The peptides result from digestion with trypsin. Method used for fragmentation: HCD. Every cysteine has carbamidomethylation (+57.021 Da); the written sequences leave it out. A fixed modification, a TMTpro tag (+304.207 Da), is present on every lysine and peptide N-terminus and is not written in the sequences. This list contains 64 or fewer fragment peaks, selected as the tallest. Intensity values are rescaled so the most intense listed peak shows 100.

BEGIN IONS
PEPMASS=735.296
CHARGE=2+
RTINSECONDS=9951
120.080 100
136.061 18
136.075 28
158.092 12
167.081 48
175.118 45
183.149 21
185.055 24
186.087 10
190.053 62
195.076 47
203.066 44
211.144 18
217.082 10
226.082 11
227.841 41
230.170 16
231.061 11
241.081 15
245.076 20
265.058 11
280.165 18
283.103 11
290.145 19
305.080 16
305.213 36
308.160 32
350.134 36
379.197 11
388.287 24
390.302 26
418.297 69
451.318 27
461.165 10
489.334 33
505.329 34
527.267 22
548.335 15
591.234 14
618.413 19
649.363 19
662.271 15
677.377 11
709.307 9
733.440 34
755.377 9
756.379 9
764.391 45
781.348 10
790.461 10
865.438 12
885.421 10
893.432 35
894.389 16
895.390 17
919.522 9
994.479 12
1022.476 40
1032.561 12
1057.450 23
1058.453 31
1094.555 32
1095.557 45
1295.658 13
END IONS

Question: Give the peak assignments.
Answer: Imm-F (120.080), y2-H3PO4 (203.066), whole tag (305.213), y3-H3PO4 (350.134), a1 (390.302), b1 (418.297), b2 (489.334), b3 (649.363), b4 (764.391), a5 (865.438), b5 (893.432), a6 (994.479), b6 (1022.476)

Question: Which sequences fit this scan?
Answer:
1. IACDEEFS[+79.9663]D, 0.99

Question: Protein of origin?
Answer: Histone deacetylase 2 (HDAC2, Q92769), residues 415 to 423.

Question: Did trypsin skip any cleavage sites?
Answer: Missed sites: 0.